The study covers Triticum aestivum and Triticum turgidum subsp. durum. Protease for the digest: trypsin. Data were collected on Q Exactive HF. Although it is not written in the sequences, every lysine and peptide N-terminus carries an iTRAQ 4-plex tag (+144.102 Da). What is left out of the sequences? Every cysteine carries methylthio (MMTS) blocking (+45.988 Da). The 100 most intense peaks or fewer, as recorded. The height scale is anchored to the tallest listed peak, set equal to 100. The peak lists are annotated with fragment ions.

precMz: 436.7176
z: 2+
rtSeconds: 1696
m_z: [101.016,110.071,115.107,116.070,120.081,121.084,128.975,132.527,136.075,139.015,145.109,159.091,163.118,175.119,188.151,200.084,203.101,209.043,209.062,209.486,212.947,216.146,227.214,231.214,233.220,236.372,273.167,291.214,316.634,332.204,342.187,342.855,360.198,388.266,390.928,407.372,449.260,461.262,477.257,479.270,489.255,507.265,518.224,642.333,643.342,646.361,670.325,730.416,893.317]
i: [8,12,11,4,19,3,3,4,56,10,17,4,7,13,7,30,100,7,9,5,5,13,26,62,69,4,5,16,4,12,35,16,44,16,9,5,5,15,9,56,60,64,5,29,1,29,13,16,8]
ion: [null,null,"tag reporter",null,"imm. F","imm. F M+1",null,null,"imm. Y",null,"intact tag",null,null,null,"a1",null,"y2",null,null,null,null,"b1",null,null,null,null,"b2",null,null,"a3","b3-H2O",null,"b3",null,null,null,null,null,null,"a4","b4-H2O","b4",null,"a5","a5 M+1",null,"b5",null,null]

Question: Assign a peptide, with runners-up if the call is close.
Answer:
1) AGSFYPS (highly likely, 95%)